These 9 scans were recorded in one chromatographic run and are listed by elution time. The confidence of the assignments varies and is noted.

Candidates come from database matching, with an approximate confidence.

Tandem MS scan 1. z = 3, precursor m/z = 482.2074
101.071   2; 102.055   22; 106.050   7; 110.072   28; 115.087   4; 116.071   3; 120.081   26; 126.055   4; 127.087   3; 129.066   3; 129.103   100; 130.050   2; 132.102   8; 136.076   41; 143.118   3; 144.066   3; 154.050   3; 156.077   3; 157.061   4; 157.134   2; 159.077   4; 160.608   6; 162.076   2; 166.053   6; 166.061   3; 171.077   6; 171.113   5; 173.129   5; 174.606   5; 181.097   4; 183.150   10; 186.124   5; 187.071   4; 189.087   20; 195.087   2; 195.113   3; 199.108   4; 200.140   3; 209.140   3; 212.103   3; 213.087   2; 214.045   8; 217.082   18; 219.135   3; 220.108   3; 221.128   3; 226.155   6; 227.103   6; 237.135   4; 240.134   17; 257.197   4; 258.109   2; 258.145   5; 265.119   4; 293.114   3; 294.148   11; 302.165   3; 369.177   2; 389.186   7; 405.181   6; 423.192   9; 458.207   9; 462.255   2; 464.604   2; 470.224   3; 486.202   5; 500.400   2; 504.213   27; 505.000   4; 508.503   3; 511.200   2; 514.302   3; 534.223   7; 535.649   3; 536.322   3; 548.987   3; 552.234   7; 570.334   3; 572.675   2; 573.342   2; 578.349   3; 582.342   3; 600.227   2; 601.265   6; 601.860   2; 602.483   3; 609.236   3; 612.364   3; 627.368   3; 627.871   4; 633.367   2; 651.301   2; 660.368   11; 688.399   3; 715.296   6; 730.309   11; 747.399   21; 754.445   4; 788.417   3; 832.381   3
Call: KEMDPEYEEKM(+15.99) 99%
Chemical formula: C60H93N13O24S2 | Share of listed intensity explained: 28%
Identified fragments: y1+ (166.053), y2+ (294.148), y3+ (423.192), y4+ (552.234), y5+ (715.296), b2+ (258.145), b3+ (389.186), b4+ (504.213), b5+ (601.265), b6+ (730.309), y3-H2O+ (405.181), y4-H2O+ (534.223), y5-CH4SO+ (651.301), b2-H2O+ (240.134), b4-H2O+ (486.202), immonium E (102.055), immonium Y (136.076)

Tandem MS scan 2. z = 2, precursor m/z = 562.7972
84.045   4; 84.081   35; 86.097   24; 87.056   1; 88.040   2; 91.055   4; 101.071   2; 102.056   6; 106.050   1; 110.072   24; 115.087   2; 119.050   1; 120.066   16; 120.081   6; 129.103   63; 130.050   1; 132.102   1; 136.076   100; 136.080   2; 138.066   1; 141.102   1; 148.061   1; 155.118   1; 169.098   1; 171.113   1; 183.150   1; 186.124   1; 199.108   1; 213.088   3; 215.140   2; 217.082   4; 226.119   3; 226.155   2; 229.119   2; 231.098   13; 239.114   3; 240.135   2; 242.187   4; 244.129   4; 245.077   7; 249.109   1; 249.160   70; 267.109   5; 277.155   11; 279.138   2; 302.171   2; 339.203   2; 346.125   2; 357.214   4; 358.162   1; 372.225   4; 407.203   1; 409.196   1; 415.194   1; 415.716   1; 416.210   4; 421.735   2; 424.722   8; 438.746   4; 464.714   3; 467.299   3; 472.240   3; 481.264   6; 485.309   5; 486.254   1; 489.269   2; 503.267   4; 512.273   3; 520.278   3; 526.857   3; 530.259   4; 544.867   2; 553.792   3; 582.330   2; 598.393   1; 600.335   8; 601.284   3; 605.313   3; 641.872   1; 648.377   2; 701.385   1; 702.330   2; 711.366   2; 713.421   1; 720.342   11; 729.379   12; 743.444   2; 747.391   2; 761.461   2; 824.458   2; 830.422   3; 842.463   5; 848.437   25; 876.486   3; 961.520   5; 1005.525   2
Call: YLKDKLDET 99%
Chemical formula: C50H81N11O18 | Share of listed intensity explained: 66%
Identified fragments: y1+ (120.066), y2+ (249.109), y5+ (605.313), y6+ (720.342), y7+ (848.437), y7++ (424.722), y8+ (961.520), y8++ (481.264), b2+ (277.155), b4+ (520.278), b5+ (648.377), b6+ (761.461), b7+ (876.486), b7++ (438.746), b8+ (1005.525), b8++ (503.267), y1-H2O+ (102.056), y2-H2O+ (231.098), y3-H2O+ (346.125), y6-H2O+ (702.330), y7-H2O+ (830.422), y7-H2O++ (415.716), y7-NH3++ (416.210), b6-H2O+ (743.444), b6-H2O++ (372.225), a2+ (249.160), parent-H2O++ (553.792), int. DE-CO (217.082), int. LD (229.119), int. LK (242.187), int. KD (244.129), int. DE (245.077), int. LKD (357.214), int. LDE (358.162), int. DKLD (472.240), int. LKDK (485.309), int. KLDE (486.254), immonium E-H2O (84.045), immonium K-NH3 (84.081), immonium L/I (86.097), immonium D (88.040), immonium Y (136.076)

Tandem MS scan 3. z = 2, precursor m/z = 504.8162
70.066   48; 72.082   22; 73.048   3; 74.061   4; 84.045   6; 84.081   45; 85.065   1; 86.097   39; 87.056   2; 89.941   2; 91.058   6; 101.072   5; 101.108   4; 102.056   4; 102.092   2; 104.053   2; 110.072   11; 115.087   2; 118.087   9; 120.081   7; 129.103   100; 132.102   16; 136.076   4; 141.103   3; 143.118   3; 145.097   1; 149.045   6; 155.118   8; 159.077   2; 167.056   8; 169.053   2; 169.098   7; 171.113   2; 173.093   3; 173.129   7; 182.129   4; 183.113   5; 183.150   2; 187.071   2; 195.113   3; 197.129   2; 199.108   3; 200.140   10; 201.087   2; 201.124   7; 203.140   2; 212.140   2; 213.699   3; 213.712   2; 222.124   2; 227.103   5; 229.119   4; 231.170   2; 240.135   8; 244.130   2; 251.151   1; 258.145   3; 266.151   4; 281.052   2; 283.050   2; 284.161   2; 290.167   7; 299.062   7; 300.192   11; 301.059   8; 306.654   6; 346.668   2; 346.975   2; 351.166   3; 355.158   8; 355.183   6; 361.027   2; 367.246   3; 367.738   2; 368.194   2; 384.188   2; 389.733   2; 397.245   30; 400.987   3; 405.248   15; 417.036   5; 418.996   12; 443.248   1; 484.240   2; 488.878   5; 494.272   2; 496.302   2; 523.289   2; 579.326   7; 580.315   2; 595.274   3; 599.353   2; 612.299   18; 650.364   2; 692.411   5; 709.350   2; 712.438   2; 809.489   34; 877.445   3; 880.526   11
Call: KAPIRPDIV 99%
Chemical formula: C46H81N13O12 | Share of listed intensity explained: 38%
Identified fragments: y1+ (118.087), y2+ (231.170), y4+ (443.248), y5+ (599.353), y6+ (712.438), y7+ (809.489), y7++ (405.248), y8+ (880.526), b2+ (200.140), b7++ (389.733), b2-H2O+ (182.129), b2-NH3+ (183.113), b4-NH3++ (197.129), a1+ (101.108), parent-NH3++ (496.302), int. PIR (367.246), int. PIRPD (579.326), int. PIRPDI (692.411), immonium P (70.066), immonium V (72.082), immonium K-NH3 (84.081), immonium L/I (86.097)

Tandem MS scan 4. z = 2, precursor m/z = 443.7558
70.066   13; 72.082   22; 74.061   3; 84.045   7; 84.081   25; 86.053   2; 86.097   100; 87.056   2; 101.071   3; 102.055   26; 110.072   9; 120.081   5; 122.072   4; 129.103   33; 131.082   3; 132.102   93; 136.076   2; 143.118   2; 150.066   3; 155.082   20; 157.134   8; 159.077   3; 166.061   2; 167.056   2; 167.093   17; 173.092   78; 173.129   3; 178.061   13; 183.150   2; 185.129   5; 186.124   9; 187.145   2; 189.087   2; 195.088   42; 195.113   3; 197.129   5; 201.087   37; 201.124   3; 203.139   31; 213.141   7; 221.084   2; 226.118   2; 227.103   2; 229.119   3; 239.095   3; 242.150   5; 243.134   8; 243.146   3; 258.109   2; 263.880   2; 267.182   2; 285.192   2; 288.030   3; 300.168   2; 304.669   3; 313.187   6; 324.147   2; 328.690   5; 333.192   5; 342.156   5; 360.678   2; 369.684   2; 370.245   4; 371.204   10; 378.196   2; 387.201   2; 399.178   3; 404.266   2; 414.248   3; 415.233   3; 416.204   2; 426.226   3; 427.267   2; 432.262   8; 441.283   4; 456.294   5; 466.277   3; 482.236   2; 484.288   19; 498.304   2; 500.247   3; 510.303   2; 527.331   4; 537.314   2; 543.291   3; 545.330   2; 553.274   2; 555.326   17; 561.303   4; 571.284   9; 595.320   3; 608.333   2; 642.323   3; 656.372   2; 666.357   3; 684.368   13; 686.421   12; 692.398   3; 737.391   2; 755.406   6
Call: AEGGKGALAL 90%
Chemical formula: C38H67N11O13 | Share of listed intensity explained: 55%
Identified fragments: y1+ (132.102), y2+ (203.139), y8+ (686.421), b2+ (201.087), b3+ (258.109), b6+ (500.247), b7+ (571.284), b8+ (684.368), b9+ (755.406), y2-H2O+ (185.129), b6-H2O+ (482.236), b7-H2O+ (553.274), b8-H2O+ (666.357), b9-H2O+ (737.391), a2+ (173.092), a7+ (543.291), a8+ (656.372), int. GK (186.124), int. GAL (242.150), int. GGK (243.146), int. GGKG (300.168), int. GALA (313.187), int. KGAL (370.245), immonium E-H2O (84.045), immonium K-NH3 (84.081), immonium L/I (86.097), immonium E (102.055)

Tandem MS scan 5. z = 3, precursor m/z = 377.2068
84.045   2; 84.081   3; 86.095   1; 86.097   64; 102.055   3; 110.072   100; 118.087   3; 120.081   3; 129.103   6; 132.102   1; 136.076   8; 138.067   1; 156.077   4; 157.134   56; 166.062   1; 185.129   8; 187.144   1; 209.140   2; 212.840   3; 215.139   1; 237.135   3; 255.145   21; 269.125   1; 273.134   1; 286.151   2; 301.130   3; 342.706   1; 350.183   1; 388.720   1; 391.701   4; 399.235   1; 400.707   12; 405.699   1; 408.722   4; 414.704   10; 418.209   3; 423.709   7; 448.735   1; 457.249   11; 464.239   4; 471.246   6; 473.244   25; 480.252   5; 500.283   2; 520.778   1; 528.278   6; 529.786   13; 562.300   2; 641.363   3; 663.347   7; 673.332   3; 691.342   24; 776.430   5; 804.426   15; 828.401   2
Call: ALERELYHV 95%
Chemical formula: C51H80N14O15 | Share of listed intensity explained: 69%
Identified fragments: y1+ (118.087), y2+ (255.145), y3+ (418.209), y6++ (408.722), y7++ (473.244), y8++ (529.786), b2+ (185.129), y2-H2O+ (237.135), y7-H2O++ (464.239), y8-H2O++ (520.778), a2+ (157.134), int. YH-CO (273.134), int. ER (286.151), int. YH (301.130), int. LER (399.235), int. LERE (528.278), int. RELY (562.300), immonium E-H2O (84.045), immonium L/I (86.097), immonium E (102.055), immonium H (110.072), immonium Y (136.076)

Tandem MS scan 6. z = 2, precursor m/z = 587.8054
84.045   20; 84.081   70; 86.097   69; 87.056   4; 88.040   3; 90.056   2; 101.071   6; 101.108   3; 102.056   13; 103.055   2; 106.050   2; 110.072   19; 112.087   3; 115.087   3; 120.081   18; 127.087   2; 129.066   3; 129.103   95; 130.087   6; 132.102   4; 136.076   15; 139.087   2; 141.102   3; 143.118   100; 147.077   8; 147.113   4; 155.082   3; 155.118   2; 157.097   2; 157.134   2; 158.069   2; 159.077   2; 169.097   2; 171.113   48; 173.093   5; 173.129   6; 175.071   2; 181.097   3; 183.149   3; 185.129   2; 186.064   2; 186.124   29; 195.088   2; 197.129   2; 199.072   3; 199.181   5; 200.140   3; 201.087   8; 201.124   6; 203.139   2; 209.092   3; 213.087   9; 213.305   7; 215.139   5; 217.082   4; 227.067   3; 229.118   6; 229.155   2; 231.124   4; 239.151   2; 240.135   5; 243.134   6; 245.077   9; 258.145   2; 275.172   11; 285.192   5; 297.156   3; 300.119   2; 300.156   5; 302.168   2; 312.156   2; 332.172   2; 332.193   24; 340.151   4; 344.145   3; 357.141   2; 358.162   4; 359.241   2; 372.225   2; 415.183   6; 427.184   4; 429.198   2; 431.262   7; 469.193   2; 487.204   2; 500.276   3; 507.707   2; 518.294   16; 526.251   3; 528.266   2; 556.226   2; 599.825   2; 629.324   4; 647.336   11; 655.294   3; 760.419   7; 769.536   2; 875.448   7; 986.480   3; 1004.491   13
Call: AVEDLESVGKGA 99%
Chemical formula: C49H83N13O20 | Share of listed intensity explained: 75%
Identified fragments: y1+ (90.056), y2+ (147.077), y3+ (275.172), y4+ (332.193), y5+ (431.262), y6+ (518.294), y7+ (647.336), y8+ (760.419), y9+ (875.448), y10+ (1004.491), b2+ (171.113), b3+ (300.156), b4+ (415.183), b5+ (528.266), y2-H2O+ (129.066), y3-NH3+ (258.145), y7-H2O+ (629.324), y10-H2O+ (986.480), a2+ (143.118), a5+ (500.276), int. VG-CO (129.103), int. VG (157.097), int. GK (186.124), int. ES-H2O (199.072), int. VE-CO (201.124), int. LE-CO (215.139), int. ES (217.082), int. ED-H2O (227.067), int. VE (229.118), int. LE (243.134), int. ED (245.077), int. VGK (285.192), int. EDL-H2O (340.151), int. VED (344.145), int. EDL (358.162), int. SVGK (372.225), int. EDLE (487.204), immonium E-H2O (84.045), immonium K-NH3 (84.081), immonium L/I (86.097), immonium D (88.040), immonium K (101.108), immonium E (102.056)

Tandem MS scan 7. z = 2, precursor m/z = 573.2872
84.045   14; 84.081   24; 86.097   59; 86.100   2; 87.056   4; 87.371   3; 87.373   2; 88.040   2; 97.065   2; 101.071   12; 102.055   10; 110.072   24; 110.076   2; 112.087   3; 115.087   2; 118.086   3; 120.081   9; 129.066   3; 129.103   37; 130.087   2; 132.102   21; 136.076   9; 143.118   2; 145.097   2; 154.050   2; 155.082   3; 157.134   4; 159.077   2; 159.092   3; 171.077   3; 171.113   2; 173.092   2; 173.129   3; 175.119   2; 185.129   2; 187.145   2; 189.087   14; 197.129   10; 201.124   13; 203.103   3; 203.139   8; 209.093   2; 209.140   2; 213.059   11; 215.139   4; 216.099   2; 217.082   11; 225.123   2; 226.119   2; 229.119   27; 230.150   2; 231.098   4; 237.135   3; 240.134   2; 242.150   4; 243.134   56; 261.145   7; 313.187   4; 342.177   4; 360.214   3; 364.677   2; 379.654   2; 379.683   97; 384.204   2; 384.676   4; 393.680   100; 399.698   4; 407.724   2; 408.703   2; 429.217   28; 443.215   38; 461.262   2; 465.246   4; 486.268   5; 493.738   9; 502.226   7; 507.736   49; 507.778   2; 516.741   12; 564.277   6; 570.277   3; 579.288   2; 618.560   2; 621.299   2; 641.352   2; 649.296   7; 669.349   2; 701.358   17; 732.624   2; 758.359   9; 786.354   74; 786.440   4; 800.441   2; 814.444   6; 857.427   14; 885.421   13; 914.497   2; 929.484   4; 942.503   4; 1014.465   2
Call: SEERFHVEL 99%
Chemical formula: C50H76N14O17 | Share of listed intensity explained: 60%
Identified fragments: y1+ (132.102), y2+ (261.145), y3+ (360.214), y6+ (800.441), y7+ (929.484), y7++ (465.246), b2+ (217.082), b4+ (502.226), b5+ (649.296), b6+ (786.354), b6++ (393.680), b7+ (885.421), b7++ (443.215), b8+ (1014.465), b8++ (507.736), y2-H2O+ (243.134), y4-H2O++ (240.134), b6-H2O++ (384.676), a2+ (189.087), a5+ (621.299), a6+ (758.359), a7+ (857.427), parent-H2O++ (564.277), int. VE-CO (201.124), int. HV-CO (209.140), int. VE (229.119), int. HV (237.135), int. FHV (384.204), int. ERFH (570.277), immonium E-H2O (84.045), immonium L/I (86.097), immonium E (102.055), immonium H (110.072), immonium R-NH3 (112.087), immonium F (120.081)

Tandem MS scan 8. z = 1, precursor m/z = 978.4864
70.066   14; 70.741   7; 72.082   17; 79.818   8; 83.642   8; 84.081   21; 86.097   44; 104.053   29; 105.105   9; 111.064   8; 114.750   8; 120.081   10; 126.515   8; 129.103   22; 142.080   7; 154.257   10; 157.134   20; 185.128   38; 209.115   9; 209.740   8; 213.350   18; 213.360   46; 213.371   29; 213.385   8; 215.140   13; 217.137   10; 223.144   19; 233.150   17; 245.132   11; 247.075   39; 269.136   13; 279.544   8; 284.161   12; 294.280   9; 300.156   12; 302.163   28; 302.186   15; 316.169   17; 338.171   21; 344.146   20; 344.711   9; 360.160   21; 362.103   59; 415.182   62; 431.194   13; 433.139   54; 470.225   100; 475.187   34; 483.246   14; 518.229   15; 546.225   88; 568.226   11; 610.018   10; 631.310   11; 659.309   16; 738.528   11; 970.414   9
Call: ALDDMISTL 99%
Chemical formula: C41H71N9O16S | Share of listed intensity explained: 41%
Identified fragments: y2+ (233.150), b2+ (185.128), b3+ (300.156), b4+ (415.182), b5+ (546.225), b6+ (659.309), y2-H2O+ (215.140), a2+ (157.134), a5+ (518.229), a6+ (631.310), int. LDD (344.146), int. DMI (360.160), int. DDM (362.103), int. LDDM (475.187), immonium L/I (86.097), immonium M (104.053)

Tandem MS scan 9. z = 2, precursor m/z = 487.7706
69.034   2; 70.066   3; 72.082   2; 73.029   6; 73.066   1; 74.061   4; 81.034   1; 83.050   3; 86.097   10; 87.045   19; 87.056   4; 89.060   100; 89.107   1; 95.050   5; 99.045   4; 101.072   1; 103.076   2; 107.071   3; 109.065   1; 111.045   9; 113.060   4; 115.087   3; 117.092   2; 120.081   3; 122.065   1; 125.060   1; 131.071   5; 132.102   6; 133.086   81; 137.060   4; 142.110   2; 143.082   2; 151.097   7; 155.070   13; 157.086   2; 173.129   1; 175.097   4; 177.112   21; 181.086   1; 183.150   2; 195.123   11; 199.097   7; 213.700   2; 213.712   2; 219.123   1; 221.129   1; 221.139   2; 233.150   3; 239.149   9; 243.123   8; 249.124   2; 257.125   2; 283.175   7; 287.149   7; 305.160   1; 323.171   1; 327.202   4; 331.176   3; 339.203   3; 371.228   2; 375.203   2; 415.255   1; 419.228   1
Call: no reliable match

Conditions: The sample is from Homo sapiens. No enzymatic digestion preceded the measurement of these peptides. Precursors were fragmented using HCD; instrument: Q Exactive HF.